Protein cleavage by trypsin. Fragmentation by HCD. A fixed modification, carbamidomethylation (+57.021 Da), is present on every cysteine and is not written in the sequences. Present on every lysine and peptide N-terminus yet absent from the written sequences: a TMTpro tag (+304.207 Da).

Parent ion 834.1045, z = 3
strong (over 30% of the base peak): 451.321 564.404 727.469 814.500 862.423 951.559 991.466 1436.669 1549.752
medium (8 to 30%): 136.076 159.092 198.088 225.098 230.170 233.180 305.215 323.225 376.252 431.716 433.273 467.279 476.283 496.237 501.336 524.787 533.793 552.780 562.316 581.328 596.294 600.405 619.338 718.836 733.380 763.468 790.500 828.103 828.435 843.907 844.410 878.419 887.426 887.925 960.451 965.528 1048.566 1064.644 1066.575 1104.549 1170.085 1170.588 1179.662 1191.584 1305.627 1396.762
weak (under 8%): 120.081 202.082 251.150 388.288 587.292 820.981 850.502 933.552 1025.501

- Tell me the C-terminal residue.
  Lysine (K).

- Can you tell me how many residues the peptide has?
  It has 17 residues.

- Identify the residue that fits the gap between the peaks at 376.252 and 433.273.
  Observed 57.021, residue mass 57.021, matched to glycine (G).

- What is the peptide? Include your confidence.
  - AGEGNEEISNMIHSYIK: almost certain

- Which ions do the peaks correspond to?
  136.076: imm. Y | 202.082: int SN | 225.098: int HS | 251.150: int IH | 305.215: whole tag | 376.252: b1 | 433.273: b2 | 451.321: y1 | 467.279: y5-18^2+ | 476.283: y5^2+ | 496.237: int NMIH | 562.316: b3 | 564.404: y2 | 619.338: b4 | 727.469: y3 | 733.380: b5 | 814.500: y4 | 828.103: parent-18^3+ | 828.435: parent-17^3+ | 843.907: b13^2+ | 844.410: b6-18 | 862.423: b6 | 878.419: b14-18^2+ | 887.426: b14^2+ | 887.925: b14^2+ isotope | 933.552: y5-18 | 951.559: y5 | 960.451: b15-17^2+ | 991.466: b7 | 1025.501: b16^2+ | 1064.644: y6 | 1104.549: b8 | 1191.584: b9 | 1305.627: b10 | 1396.762: y9 | 1436.669: b11 | 1549.752: b12